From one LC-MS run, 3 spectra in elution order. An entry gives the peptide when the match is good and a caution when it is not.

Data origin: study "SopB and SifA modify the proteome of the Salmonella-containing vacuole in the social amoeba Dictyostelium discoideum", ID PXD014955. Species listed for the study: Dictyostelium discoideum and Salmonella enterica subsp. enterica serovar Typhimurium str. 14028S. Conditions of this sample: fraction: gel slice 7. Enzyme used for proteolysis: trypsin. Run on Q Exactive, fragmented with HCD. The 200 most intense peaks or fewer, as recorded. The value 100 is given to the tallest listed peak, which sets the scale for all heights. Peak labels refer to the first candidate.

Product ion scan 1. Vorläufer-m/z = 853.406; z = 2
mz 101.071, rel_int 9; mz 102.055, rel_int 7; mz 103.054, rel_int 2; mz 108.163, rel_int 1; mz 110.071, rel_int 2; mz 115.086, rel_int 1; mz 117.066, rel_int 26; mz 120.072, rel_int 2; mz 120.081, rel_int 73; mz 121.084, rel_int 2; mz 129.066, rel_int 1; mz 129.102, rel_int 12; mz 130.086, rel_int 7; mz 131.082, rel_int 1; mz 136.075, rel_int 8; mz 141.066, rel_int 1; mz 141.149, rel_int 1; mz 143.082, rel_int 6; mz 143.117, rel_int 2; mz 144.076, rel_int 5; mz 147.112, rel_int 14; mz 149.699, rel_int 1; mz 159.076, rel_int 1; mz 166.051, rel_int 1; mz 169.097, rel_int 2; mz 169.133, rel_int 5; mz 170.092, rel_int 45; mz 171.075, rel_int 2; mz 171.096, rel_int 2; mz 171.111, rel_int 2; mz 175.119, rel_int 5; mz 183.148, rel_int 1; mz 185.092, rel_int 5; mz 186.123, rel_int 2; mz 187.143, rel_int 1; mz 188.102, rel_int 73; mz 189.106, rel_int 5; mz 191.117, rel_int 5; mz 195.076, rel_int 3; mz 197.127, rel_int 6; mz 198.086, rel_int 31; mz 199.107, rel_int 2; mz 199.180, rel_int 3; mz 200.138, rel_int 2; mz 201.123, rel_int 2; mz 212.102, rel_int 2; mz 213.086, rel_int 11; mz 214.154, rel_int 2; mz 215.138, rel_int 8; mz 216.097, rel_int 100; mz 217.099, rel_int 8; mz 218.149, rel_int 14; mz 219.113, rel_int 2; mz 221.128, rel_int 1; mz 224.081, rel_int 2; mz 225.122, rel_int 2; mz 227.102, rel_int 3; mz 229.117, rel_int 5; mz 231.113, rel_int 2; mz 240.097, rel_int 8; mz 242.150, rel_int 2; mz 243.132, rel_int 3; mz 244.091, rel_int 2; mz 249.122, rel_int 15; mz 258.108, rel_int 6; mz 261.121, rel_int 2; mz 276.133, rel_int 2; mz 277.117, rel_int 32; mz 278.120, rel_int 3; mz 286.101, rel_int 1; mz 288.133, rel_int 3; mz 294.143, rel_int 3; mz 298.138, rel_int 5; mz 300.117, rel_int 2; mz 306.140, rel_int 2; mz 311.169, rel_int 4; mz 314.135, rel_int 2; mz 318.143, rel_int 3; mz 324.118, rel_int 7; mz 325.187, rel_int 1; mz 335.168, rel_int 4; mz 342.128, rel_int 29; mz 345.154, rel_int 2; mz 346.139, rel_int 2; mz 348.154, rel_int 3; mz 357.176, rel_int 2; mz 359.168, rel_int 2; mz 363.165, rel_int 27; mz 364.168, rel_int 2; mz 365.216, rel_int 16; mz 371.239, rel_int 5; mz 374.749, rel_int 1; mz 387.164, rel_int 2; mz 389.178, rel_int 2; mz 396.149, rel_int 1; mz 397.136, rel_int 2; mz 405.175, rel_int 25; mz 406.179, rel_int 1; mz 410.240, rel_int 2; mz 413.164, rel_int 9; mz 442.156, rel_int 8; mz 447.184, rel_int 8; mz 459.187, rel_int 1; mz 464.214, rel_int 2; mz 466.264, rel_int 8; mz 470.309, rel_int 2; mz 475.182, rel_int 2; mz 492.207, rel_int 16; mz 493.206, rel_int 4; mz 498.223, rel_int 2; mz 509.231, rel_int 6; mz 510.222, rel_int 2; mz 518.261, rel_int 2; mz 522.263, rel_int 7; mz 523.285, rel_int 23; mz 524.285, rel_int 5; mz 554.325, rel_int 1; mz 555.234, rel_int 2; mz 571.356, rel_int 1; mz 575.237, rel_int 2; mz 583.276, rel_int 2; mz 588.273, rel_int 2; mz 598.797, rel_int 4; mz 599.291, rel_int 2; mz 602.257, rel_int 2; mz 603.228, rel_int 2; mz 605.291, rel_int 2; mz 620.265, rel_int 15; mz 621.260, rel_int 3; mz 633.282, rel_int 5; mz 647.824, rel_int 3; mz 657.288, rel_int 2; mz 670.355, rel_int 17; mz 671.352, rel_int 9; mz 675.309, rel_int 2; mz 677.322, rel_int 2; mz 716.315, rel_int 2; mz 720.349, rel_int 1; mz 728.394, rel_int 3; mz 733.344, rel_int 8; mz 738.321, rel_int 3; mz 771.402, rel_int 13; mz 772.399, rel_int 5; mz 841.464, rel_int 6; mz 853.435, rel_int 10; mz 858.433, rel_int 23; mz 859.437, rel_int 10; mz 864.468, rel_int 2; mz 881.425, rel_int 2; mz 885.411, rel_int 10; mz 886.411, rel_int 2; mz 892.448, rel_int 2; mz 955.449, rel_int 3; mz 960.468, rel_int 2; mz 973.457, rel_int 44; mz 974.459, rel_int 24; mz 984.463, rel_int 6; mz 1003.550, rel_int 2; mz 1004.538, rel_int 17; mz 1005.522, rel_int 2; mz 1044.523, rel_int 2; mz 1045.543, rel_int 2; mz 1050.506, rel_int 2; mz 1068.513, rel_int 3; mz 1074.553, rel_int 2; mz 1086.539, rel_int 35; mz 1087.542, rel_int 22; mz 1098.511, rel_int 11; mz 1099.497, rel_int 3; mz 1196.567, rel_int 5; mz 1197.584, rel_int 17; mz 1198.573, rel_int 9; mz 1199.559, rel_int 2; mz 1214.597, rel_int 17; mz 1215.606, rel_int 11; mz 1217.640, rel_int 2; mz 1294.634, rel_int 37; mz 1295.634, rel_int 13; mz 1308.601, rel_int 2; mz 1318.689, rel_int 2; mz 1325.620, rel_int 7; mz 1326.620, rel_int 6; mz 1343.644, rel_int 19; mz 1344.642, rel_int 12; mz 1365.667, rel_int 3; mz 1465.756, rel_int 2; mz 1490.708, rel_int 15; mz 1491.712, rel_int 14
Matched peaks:
147.11 y1 +K
218.15 y2 +A
365.22 y3 +F
466.26 y4 +T
523.29 y5 +G
670.36 y6 +F
771.40 y7 +T
858.43 y8 +S
973.46 y9 +D
1086.54 y10 +L
1214.60 y11 +Q
1343.64 y12 +E
1490.71 y13 +F
216.10 b2 +[+57.0215]-SA
363.17 b3 +F
492.21 b4 +E
620.27 b5 +Q
733.34 b6 +L
129.10 y1-H2O
130.09 y1-NH3
200.14 y2-H2O
201.12 y2-NH3
955.45 y9-H2O
1197.58 y11-NH3
598.80 y11-H2O++
599.29 y11-NH3++
198.09 b2-H2O
345.15 b3-H2O
602.26 b5-H2O
117.07 a1
188.10 a2
335.17 a3
464.21 a4
131.08 int. GT-CO
141.07 int. GT-H2O
159.08 int. GT
191.12 int. AF-CO
214.15 int. QL-CO
219.11 int. AF
221.13 int. TF-CO
229.12 int. LD
231.11 int. TF-H2O
240.10 int. EQ-H2O
242.15 int. QL
249.12 int. TF
258.11 int. EQ
277.12 int. FE
348.15 int. AFE
357.18 int. QLD
387.16 int. FEQ-H2O
405.18 int. FEQ
518.26 int. FEQL
101.07 immonium Q
102.06 immonium E
120.08 immonium F
121.08 immonium F M+1
189.11 a2 M+1
217.10 b2 M+1
278.12 int. FE M+1
364.17 b3 M+1
406.18 int. FEQ M+1
493.21 b4 M+1
524.29 y5 M+1
671.35 y6 M+1
772.40 y7 M+1
859.44 y8 M+1
974.46 y9 M+1
1087.54 y10 M+1
1215.61 y11 M+1
1344.64 y12 M+1
1491.71 y13 M+1
Proposed peptide: [+57.0215]-SAFEQLDSTFGTFAK
ID confidence: 70%
Alternatives: nothing close

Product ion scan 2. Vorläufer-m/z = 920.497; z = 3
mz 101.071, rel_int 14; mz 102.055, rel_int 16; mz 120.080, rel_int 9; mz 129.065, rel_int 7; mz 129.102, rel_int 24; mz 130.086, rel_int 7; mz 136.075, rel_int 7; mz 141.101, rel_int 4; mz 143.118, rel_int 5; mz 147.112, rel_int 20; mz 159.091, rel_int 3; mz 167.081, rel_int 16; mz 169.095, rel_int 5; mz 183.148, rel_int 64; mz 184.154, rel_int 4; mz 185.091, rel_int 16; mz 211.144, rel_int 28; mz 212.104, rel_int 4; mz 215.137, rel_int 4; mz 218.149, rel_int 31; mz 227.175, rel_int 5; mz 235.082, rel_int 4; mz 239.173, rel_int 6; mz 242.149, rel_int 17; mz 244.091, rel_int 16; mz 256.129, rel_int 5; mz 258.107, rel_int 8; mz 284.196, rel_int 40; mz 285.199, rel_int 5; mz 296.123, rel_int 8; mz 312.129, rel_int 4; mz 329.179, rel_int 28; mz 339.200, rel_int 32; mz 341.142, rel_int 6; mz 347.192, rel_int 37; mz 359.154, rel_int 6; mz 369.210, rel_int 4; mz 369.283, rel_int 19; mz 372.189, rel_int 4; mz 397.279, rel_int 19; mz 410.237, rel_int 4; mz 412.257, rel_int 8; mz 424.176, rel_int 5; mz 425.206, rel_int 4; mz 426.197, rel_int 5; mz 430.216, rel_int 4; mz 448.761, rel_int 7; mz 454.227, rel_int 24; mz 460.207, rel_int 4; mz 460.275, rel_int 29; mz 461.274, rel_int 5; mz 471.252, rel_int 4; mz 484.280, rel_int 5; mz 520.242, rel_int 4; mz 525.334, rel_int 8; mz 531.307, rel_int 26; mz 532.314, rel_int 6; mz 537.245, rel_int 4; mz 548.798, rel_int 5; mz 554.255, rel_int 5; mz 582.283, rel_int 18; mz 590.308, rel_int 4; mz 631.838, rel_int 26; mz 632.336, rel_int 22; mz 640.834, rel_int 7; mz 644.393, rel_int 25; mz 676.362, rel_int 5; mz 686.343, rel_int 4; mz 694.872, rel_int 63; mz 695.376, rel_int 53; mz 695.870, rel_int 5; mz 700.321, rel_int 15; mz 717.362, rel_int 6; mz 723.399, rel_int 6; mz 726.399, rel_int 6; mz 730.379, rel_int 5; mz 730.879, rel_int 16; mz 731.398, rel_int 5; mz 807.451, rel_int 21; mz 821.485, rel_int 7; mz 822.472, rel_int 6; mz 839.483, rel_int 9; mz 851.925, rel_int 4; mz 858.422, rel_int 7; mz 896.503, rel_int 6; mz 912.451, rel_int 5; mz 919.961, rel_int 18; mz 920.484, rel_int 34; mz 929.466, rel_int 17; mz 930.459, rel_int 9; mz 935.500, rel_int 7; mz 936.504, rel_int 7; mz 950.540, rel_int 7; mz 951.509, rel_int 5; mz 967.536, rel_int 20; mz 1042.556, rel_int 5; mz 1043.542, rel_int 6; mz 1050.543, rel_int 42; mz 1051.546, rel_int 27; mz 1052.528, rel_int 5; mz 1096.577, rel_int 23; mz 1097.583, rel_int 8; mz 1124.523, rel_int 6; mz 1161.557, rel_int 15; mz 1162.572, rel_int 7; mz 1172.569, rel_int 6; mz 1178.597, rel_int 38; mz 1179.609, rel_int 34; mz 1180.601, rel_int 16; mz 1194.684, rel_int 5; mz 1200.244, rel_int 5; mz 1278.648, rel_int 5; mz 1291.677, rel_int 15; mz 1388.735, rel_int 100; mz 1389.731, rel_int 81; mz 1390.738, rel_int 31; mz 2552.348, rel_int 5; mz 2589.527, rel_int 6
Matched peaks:
147.11 y1 +K
218.15 y2 +A
347.19 y3 +E
460.28 y4 +I
531.31 y5 +A
644.39 y6 +L
807.45 y7 +Y
935.50 y8 +Q
1050.54 y9 +D
1178.60 y10 +Q
1291.68 y11 +I
1388.74 y12 +P
694.87 y12++
730.38 y13++ +A
284.20 b3 +LGI
397.28 b4 +I
525.33 b5 +Q
726.40 b7 +NS
839.48 b8 +I
896.50 b9 +G
967.54 b10 +A
1096.58 b11 +E
129.10 y1-H2O
130.09 y1-NH3
329.18 y3-H2O
1161.56 y10-NH3
1172.57 y22-NH3++
821.49 b8-H2O
822.47 b8-NH3
950.54 b10-NH3
143.12 a2
369.28 a4
129.07 int. GA
141.10 int. AP-CO
169.10 int. AP
183.15 int. PI-CO
211.14 int. PI
227.18 int. II
242.15 int. IQ
244.09 int. QD
258.11 int. GAE
339.20 int. PIQ
359.15 int. GAET
410.24 int. APIQ
454.23 int. PIQD
461.27 int. YLAI
582.28 int. PIQDQ
101.07 immonium Q
102.06 immonium E
136.08 immonium Y
184.15 int. PI-CO M+1
285.20 b3 M+1
532.31 y5 M+1
695.38 y12++ M+1
730.88 y13++ M+1
936.50 y8 M+1
1051.55 y9 M+1
1097.58 b11 M+1
1179.61 y10 M+1
1389.73 y12 M+1
1390.74 y12 M+2
Proposed peptide: LGIIQNSIGAETTAPIQDQYLAIEAK as its M+2 isotope
ID confidence: 99%
Alternatives: nothing close
Modifications: none | Calculated monoisotopic mass: 2756.4596 Da | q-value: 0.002

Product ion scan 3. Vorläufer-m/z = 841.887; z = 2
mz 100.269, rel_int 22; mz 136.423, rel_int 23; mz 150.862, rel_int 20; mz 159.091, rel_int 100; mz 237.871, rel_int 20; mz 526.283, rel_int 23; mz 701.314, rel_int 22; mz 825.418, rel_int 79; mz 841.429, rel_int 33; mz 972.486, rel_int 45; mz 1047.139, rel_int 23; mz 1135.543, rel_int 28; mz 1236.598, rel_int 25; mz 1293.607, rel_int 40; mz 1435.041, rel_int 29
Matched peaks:
526.28 y4
825.42 y7 +GEL
972.49 y8 +F
1135.54 y9 +Y
1236.60 y10 +T
1293.61 y11 +G
159.09 immonium W
Proposed peptide: N[+0.9840]SWGTYFGELGFFR as its M+1 isotope
ID confidence: 90%
Alternatives: nothing close
Modifications: deamidation on N1 | Calculated monoisotopic mass: 1680.7573 Da